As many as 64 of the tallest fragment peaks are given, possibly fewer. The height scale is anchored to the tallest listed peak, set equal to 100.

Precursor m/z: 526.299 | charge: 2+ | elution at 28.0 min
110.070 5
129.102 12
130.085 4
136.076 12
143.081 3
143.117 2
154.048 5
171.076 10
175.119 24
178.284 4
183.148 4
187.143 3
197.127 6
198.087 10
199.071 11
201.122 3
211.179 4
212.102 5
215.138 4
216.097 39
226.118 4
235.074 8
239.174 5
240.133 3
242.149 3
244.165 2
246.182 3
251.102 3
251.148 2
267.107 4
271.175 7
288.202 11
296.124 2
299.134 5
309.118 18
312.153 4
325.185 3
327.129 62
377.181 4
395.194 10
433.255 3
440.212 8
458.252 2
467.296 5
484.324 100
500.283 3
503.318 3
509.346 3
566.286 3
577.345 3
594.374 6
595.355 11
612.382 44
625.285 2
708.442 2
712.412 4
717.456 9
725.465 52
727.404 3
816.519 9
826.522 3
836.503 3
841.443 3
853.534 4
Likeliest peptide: (+26.02)-DGQLQPVLR
Assignment confidence: 85%
Lower-ranked matches: none
Intensity explained: 63%; Measured neutral mass: 1050.583 Da
Annotated peaks: {"171.076": "a2", "175.119": "y1", "197.127": "PV internal", "199.071": "b2", "226.118": "QP internal", "242.149": "QL internal", "271.175": "y2-17", "288.202": "y2", "299.134": "a3", "309.118": "b3-18", "325.185": "QPV internal", "327.129": "b3", "440.212": "b4", "467.296": "y4-17", "484.324": "y4", "595.355": "y5-17", "612.382": "y5", "708.442": "y6-17", "725.465": "y6", "836.503": "y7-17"}

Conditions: Proteins were proteolysed with trypsin. Instrument: Orbitrap Fusion Lumos (fragmentation by HCD).